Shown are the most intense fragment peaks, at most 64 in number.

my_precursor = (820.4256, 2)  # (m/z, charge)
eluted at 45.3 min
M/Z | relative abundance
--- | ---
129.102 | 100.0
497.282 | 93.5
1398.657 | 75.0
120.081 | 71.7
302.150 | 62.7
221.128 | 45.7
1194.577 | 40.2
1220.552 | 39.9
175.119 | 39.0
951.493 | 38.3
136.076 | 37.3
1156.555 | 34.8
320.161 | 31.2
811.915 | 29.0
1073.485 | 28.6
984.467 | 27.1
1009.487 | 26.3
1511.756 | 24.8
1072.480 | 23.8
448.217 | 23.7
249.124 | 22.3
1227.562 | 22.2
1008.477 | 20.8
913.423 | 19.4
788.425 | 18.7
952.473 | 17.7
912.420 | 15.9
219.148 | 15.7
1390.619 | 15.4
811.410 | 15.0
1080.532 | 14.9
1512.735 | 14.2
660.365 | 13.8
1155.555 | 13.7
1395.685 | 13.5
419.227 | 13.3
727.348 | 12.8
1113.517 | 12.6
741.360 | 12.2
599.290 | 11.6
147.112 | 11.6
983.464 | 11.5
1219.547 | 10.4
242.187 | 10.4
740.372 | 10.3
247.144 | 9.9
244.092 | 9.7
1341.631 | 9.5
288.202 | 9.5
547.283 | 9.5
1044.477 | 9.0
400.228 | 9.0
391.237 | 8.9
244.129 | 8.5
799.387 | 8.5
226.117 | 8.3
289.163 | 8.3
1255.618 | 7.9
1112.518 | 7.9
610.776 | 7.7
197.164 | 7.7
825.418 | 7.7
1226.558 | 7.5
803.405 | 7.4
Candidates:
- KLGFNEYQLVSGER	99%
Mods: none
Precursor error: +0.0 ppm
Matched intensity: 34%
Bond coverage: 11 of 13
What each peak is:
y12 1398.657
imm(F) 120.081
y10 1194.577
y1 175.119
y8 951.493
imm(Y) 136.076
prec-NH3++ 811.915
y13 1511.756
y4 448.217
y7 788.425
prec-H2O++ 811.410
y9 1080.532
y6 660.365
b2 242.187
y11 1341.631
y5 547.283
int VSG 244.129
int VSG-H2O 226.117
Probably co-isolated: ATFVFGQM[Oxidation]NEPPGAR (2+), giving b3 320.161, y4 400.228, b4 419.227, y5 497.282, y7 740.372, y10 1072.480, y11 1219.547

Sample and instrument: Sample from Maribacter sp. MAR_2009_72. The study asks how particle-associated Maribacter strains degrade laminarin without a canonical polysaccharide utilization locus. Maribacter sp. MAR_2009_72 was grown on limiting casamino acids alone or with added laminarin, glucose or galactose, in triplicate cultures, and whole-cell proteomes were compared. The sample: strain: MAR_2009_72 (DSM 29384); material: cells; medium: HaHa_100V with 0.3 g/L casamino acids; treatment: galactose; dose: 2 g/L; time: harvest at OD600 0.25. The proteins had been digested by trypsin. The measurements used Q Exactive HF as the mass spectrometer and HCD for fragmentation.